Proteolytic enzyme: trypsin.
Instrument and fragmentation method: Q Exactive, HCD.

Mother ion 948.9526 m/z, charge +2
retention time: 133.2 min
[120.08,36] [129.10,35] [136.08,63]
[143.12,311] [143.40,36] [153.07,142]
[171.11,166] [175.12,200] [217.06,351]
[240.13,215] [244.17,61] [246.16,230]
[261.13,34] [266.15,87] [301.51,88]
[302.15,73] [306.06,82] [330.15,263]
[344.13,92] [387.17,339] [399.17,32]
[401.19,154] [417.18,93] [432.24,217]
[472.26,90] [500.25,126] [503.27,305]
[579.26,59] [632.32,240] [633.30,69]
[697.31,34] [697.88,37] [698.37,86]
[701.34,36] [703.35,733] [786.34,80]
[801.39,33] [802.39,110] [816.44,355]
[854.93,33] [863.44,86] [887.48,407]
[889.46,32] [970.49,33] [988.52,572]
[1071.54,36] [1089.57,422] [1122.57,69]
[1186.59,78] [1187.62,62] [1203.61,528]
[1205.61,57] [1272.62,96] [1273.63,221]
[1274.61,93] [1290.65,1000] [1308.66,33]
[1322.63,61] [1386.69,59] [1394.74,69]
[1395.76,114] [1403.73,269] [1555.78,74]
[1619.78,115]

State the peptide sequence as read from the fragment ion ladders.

A neutral mass of 1895.891 Da follows from the precursor at m/z 948.9526 with charge 2+.

Stepping through the y ions from the C-terminus, beginning from water plus a proton (19.018):
y1 175.12: +156.10 = R
y2 246.16: +71.04 = A
y3 432.24: +186.08 = W
y4 503.27: +71.03 = A
y5 632.32: +129.05 = E
y6 703.35: +71.03 = A
y7 816.44: +113.09 = L/I
y8 887.48: +71.04 = A
y9 988.52: +101.04 = T
y10 1089.57: +101.05 = T
y11 1203.61: +114.04 = N
y12 1290.65: +87.04 = S
y13 1403.73: +113.08 = L/I
From the last y ion up to MH+: 493.17 = unidentified residues

From these steps alone: <gap 493.17>LSNTTALAEAWAR. I and L are not distinguished.

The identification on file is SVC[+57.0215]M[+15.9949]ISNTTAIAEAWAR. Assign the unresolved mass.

- SVC[+57.0215]M[+15.9949]: calculated 493.166, observed 493.17
The peptide's calculated mass is 1895.887 Da.

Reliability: 99%
What each peak is: 175.12 -> y1, 246.16 -> y2, 432.24 -> y3, 503.27 -> y4, 632.32 -> y5, 703.35 -> y6, 816.44 -> y7, 887.48 -> y8, 988.52 -> y9, 1089.57 -> y10, 1203.61 -> y11, 1290.65 -> y12, 1403.73 -> y13, 1186.59 -> y11-NH3, 1272.62 -> y12-H2O, 1386.69 -> y13-NH3, 261.13 -> int(M[+15.9949]I), 387.17 -> int(EAW)